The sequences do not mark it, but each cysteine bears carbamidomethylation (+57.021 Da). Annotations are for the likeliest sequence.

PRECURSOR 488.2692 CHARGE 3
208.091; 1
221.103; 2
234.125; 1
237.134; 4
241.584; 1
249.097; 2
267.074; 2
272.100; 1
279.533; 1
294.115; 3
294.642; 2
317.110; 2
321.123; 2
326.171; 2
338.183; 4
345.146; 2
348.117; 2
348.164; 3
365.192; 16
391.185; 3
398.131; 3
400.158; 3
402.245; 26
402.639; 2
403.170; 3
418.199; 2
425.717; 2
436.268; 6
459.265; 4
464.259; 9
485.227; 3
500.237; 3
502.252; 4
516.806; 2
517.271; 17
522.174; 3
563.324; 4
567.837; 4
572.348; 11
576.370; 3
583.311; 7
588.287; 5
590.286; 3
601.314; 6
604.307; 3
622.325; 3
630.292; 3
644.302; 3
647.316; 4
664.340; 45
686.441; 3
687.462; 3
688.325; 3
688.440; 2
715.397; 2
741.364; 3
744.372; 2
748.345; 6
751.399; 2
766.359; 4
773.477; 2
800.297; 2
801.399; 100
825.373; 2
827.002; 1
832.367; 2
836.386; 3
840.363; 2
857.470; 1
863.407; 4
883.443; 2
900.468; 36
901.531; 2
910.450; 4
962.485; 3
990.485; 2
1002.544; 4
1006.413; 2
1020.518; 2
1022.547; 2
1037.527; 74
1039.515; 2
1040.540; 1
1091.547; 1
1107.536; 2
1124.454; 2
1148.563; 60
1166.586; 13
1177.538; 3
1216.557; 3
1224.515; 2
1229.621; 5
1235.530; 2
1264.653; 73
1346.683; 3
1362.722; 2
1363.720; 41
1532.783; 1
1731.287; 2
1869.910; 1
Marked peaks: internal-HV 237.134, internal-VQH 365.192, internal-HFD 400.158, y4 402.245, internal-VVQH 464.259, internal-QHVH 502.252, y5 517.271, b5 563.324, y6-NH3 647.316, y6 664.340, y7 801.399, y8-NH3 883.443, y8 900.468, y9 1037.527, y10-NH3 1148.563, y11 1264.653, y12-NH3 1346.683, y12 1363.720
Top candidate: VVVQHVHFDGLGR
Match confidence: confident, 99%
Mods: none
Elemental formula: C66H103N21O17
Monoisotopic mass: 1461.7841 Da
Backbone bonds with an ion: 8 of 12
From protein: Sorting and assembly machinery component 50 homolog (Samm50, Q8BGH2)
Specificity: one end was not made by the enzyme
Residues whose order the peaks leave open: V3-Q4, G10-R13

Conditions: The sample comes from Mus musculus. Proximity-biotinylated lysates (1 mg) digested with LysC/trypsin; biotinylated peptides enriched with anti-biotin antibody beads; C18 Stage tips; nanoElute C18 90 min gradient; timsTOF Pro positive mode PASEF. Conditions of this sample: treatment: proximity-dependent biotinylation of Lima1 interactors; extract: anti-biotin antibody enrichment of biotinylated peptides. Digestion enzyme: trypsin. MS used: timsTOF Pro. The peak lists were processed by MaxQuant, which moves fragments of known charge to their 1+ m/z.